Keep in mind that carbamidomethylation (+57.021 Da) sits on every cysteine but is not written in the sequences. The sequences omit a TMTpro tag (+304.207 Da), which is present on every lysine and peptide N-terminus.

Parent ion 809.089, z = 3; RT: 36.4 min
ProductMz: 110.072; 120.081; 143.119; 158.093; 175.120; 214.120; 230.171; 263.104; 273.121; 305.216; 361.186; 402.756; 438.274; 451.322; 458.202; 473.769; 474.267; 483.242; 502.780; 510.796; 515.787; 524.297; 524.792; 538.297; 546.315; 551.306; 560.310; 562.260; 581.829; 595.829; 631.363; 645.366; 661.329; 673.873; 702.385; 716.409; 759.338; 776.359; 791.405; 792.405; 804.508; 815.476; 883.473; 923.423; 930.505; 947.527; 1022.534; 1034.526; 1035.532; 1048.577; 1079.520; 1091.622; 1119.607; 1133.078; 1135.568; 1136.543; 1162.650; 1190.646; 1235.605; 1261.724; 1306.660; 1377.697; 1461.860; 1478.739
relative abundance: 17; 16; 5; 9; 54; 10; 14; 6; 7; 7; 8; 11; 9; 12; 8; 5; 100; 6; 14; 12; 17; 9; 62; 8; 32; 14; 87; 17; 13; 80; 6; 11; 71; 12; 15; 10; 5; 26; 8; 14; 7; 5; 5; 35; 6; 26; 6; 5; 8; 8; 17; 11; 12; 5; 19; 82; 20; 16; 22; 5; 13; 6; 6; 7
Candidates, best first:
* RGTGGVDTAAVGGVFDVSNADR [near certain, 99%]
Intensity explained: 78%
Bonds covered: 13 of 21
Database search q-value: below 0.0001
Source protein: Creatine kinase B-type (Ckb, Q04447)
Species: Mus musculus
Precursor neutral mass: 2424.245 Da
Order not fixed by the main ion series: R1-D7, S18-N19, A20-D21
Fragment ions:
474.267 → b7 2+
560.310 → b9 2+
1136.543 → y11
595.829 → b10 2+
661.329 → y6
524.792 → b8 2+
175.120 → y1
923.423 → y8
947.527 → b7
776.359 → y7
1235.605 → y12
1162.650 → a10
562.260 → y5
515.787 → b8-H2O 2+
1079.520 → y10
120.081 → immonium F
1190.646 → b10
702.385 → b13 2+
551.306 → b9-H2O 2+
1306.660 → y13
673.873 → b12 2+
1119.607 → b9
1091.622 → a9
645.366 → b11 2+
214.120 → int GGV
716.409 → b5-NH3
158.093 → y1-NH3
361.186 → y3
1048.577 → b8
458.202 → y4-NH3
1478.739 → y15
305.216 → tag ion
273.121 → y2-NH3
930.505 → b7-NH3
263.104 → int FD
1377.697 → y14
759.338 → y7-NH3
815.476 → b6-NH3

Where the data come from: Organism of origin: Mus musculus. The sample: material: medial prefrontal cortex. The sample was digested using trypsin. These spectra were measured on Orbitrap Fusion Lumos.